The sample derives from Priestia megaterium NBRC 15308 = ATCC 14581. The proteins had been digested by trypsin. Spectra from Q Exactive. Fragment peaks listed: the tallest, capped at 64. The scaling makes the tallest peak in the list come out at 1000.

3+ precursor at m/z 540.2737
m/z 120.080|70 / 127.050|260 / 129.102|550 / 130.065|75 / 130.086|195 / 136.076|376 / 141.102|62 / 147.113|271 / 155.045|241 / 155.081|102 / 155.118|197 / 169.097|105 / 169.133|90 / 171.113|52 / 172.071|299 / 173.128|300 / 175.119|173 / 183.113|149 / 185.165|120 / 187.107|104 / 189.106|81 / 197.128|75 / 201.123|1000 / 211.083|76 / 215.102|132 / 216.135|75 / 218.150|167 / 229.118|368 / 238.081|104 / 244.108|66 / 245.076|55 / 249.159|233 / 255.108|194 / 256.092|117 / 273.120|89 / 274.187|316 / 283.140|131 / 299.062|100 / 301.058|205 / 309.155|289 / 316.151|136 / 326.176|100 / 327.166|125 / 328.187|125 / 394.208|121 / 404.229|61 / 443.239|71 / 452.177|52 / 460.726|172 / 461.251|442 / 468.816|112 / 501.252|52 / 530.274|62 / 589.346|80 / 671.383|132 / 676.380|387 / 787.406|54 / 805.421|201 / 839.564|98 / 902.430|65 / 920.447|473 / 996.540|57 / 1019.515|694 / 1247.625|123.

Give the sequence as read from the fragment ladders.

The neutral mass is 1617.799 Da for the 3+ precursor at m/z 540.2737.

For the y series, read from the C-terminus and start from water plus a proton (19.018):
y1 147.113: +128.095 = K
y2 218.150: +71.037 = A
y3 404.229: +186.079 = W
y4 461.251: +57.022 = G
y5 589.346: +128.095 = K
y6 676.380: +87.034 = S
y7 805.421: +129.041 = E
y8 920.447: +115.026 = D
y9 1019.515: +99.068 = V
y11 1247.625: +228.110 = a mass that would fit D + L/I, or E + V, or M + P
How far from the last y ion to MH+? 371.18 = an unread stretch

b fragments, read from the N-terminus, starting with one proton (1.007):
b2 172.071: +171.064 = a mass that would fit G + N
b3 273.120: +101.049 = T

Across the two ladders, b 273.120 to the complement of y 1247.625: 99.07 = V

Putting the steps together: (171.064 Da)TV(228.110 Da)VDESKGWAK. This is not a full sequence.

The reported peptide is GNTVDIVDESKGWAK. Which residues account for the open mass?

Gap 171.064 -> GN (171.064)
Gap 228.110 -> DI (228.111)
Total: 1617.800 Da calculated, 1617.799 Da from the precursor.

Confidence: confident
Fragment annotation: {"y1": 147.113, "y2": 218.150, "y3": 404.229, "y4": 461.251, "y5": 589.346, "y6": 676.380, "y7": 805.421, "y8": 920.447, "y8^2+": 460.726, "y9": 1019.515, "y11": 1247.625, "b2": 172.071, "b3": 273.120, "y1-18": 129.102, "y1-17": 130.086, "y2-17": 201.123, "y4-18": 443.239, "y7-18": 787.406, "y7-18^2+": 394.208, "y8-18": 902.430, "y9-18^2+": 501.252, "b2-17": 155.045, "b3-18": 255.108, "b3-17": 256.092, "internal VD-28": 187.107, "internal VD": 215.102, "internal SK": 216.135, "internal DI": 229.118, "internal GW": 244.108, "internal DE": 245.076, "internal TVD": 316.151, "internal VDI": 328.187}